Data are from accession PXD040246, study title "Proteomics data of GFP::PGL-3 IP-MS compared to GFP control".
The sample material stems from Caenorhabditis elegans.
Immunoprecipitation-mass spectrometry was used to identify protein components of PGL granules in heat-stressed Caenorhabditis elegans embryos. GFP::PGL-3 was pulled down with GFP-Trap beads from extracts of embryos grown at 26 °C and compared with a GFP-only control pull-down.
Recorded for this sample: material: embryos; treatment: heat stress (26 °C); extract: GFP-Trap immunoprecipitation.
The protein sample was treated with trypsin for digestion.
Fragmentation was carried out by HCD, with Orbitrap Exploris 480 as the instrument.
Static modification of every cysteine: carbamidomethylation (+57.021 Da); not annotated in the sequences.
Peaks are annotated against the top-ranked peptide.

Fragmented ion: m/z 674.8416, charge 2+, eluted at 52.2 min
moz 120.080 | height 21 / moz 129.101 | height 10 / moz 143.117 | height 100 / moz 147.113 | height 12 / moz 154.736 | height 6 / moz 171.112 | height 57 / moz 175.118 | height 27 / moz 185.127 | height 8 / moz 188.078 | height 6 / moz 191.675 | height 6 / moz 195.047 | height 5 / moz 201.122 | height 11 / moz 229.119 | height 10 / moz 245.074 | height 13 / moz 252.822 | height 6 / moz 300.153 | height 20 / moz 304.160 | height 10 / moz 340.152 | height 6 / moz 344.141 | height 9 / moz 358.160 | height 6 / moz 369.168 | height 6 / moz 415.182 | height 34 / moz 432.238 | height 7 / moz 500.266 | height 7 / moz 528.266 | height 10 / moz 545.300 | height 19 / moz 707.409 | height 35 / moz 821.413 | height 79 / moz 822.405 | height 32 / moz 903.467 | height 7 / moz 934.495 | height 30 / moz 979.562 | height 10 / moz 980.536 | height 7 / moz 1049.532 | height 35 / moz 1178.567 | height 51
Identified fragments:
* 143.117 = a2
* 821.413 = y6
* 171.112 = b2
* 1178.567 = y9
* 1049.532 = y8
* 415.182 = b4
* 934.495 = y7
* 175.118 = y1
* 120.080 = immonium F
* 300.153 = b3
* 545.300 = y4
* 245.074 = int(ED)
* 201.122 = int(VE-28)
* 304.160 = y2
* 229.119 = int(VE)
* 528.266 = b5
* 344.141 = int(VED)
* 500.266 = a5
* 358.160 = int(EDI)
* 340.152 = int(EDI-18)
Proposed sequence: AVEDIFEQLER (99%)
PTMs: none | Calculated mass: 1347.6670 Da | Protein match: Kinesin-like protein (bmk-1, G5ECF4) | Position in protein: 129-139 | Species: Caenorhabditis elegans